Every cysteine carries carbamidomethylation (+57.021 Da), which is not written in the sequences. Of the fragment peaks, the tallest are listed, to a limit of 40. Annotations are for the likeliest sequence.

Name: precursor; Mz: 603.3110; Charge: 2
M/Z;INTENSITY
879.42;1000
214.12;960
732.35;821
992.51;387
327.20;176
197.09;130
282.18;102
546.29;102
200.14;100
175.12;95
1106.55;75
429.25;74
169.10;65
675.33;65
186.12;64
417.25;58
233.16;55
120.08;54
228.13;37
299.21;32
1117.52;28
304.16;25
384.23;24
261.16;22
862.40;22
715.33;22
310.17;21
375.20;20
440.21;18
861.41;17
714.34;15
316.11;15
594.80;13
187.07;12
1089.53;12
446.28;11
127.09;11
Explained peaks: y7 = 879.42 | b2 = 214.12 | y6 = 732.35 | y8 = 992.51 | b3 = 327.20 | b2-NH3 = 197.09 | y4 = 546.29 | internal NI-CO = 200.14 | y1 = 175.12 | y9 = 1106.55 | y5 = 675.33 | a2 = 186.12 | y3 = 417.25 | internal IF-CO = 233.16 | imm F = 120.08 | internal NI = 228.13 | a3 = 299.21 | y2 = 304.16 | internal IF = 261.16 | y7-NH3 = 862.40 | y6-NH3 = 715.33 | b3-NH3 = 310.17 | internal NIF = 375.20 | y7 2+ = 440.21 | y7-H2O = 861.41 | y6-H2O = 714.34 | internal GEE = 316.11 | precursor-NH3 2+ = 594.80 | internal GE = 187.07 | y9-NH3 = 1089.53
Matches:
1. VNIFGEELER (prob. 0.99)
Calculated monoisotopic mass: 1204.6088 Da; Precursor mass error: -1.1 ppm; Bonds covered: 9 of 9; Stretches of unproven order: none

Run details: Sampled organism(s): Homo sapiens. For digestion, trypsin was used. These are HCD spectra.